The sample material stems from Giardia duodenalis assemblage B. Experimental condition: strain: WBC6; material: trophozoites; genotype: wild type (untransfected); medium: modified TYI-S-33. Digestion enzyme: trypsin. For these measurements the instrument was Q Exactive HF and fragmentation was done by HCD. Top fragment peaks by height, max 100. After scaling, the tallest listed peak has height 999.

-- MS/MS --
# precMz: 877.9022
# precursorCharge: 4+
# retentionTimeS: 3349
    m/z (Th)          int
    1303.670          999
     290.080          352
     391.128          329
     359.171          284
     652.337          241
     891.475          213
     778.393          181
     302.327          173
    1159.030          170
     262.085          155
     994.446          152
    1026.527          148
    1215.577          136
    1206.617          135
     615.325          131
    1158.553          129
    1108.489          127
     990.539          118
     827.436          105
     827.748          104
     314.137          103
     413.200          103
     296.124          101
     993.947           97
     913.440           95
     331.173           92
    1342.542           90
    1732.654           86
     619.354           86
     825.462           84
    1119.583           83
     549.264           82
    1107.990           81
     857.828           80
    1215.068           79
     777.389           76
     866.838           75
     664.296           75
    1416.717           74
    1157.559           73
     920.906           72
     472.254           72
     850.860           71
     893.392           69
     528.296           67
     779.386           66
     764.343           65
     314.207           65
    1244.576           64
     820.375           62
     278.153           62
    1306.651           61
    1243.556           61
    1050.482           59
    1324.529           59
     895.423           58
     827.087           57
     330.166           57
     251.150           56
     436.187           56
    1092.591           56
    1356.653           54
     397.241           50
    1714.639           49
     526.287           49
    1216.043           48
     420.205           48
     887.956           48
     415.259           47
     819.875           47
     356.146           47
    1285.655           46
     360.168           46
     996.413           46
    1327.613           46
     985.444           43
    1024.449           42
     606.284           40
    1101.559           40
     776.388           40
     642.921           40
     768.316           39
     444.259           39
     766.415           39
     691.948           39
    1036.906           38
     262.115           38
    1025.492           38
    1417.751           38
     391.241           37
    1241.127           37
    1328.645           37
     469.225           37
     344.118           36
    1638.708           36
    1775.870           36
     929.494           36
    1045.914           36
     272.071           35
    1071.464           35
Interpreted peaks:
278.15,y2 +MK
391.24,y3 +I
528.30,y4 +H
615.33,y5 +S
778.39,y6 +Y
891.48,y7 +I
990.54,y8 +V
1119.58,y9 +E
1206.62,y10 +S
1303.67,y11 +P
652.34,y11^2
887.96,y15^2
290.08,b2 +C[Carbamidomethyl]E
1285.66,y11-H2O
272.07,b2-H2O
262.09,a2
356.15,internal PEE
359.17,internal PNF
413.20,internal PSEV
469.23,internal PEEL
472.25,internal PNFL
526.29,internal PSEVI
606.28,internal PEELH
Candidate: C[Carbamidomethyl]ESPEELHWTM[Oxidation]C[Carbamidomethyl]GTPNFLPSEVIYSHIMK
Confidence: 0.90
Modified residues: carbamidomethylation on C1, oxidation on M11 and carbamidomethylation on C12 | Mass error: +5.4 ppm | Intensity explained: 39% | Backbone bonds with an ion: 12 of 28 | Organism: Giardia duodenalis | Precursor neutral mass: 3507.580 Da | Order not fixed by the main ion series: C1-E2, S3-T14, P15-L18, M28-K29